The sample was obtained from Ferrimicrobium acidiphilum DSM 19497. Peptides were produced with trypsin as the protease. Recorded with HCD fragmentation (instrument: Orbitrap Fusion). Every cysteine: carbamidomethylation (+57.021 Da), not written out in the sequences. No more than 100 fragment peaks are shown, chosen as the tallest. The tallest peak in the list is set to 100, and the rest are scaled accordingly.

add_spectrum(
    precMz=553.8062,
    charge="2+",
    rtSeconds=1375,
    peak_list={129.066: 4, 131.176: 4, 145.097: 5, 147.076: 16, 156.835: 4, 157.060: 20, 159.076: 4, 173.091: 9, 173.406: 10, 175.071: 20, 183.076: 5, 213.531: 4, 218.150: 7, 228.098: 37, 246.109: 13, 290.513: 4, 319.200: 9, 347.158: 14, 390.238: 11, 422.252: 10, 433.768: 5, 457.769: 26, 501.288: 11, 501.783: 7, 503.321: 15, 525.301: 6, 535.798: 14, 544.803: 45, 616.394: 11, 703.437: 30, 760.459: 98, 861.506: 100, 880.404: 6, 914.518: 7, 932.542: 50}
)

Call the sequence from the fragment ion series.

The neutral mass of the precursor (m/z 553.8062, 2+) is 1105.598 Da.

y series, read from the C-terminus, beginning at water plus a proton (19.018):
y2 218.150: +199.132 = perhaps A + K (order unknown)
y3 319.200: +101.050 = T
y4 390.238: +71.038 = A
y5 503.321: +113.083 = L/I
y6 616.394: +113.073 = L/I
y7 703.437: +87.043 = S
y8 760.459: +57.022 = G
y9 861.506: +101.047 = T
y10 932.542: +71.036 = A
Intact peptide (MH+) less the final y ion: 174.06 = a mass that would fit S + S

b ladder, read from the N-terminal end, beginning with a proton (1.007):
b2 175.071: +174.064 = a mass that would fit S + S
b3 246.109: +71.038 = A
b4 347.158: +101.049 = T

Partial sequence: [174.064 Da]ATGSLLAT[199.132 Da]. Mass does not tell L from I, so L stands for either.

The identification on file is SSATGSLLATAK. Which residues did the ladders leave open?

The gap of 174.064 is SS, calculated 174.064.
The gap of 199.132 is AK, calculated 199.132.
The peptide's calculated mass is 1105.598 Da.

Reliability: 0.99
Fragment annotation: 145.097 int(AT-CO) | 147.076 a2 | 157.060 b2-H2O | 159.076 int(SA) | 173.091 int(AT) | 175.071 b2 | 218.150 y2 | 228.098 b3-H2O | 246.109 b3 | 319.200 y3 | 347.158 b4 | 390.238 y4 | 422.252 y9-H2O++ | 457.769 y10-H2O++ | 501.288 y11-H2O++ | 501.783 y11-NH3++ | 503.321 y5 | 544.803 prec-H2O++ | 616.394 y6 | 703.437 y7 | 760.459 y8 | 861.506 y9 | 914.518 y10-H2O | 932.542 y10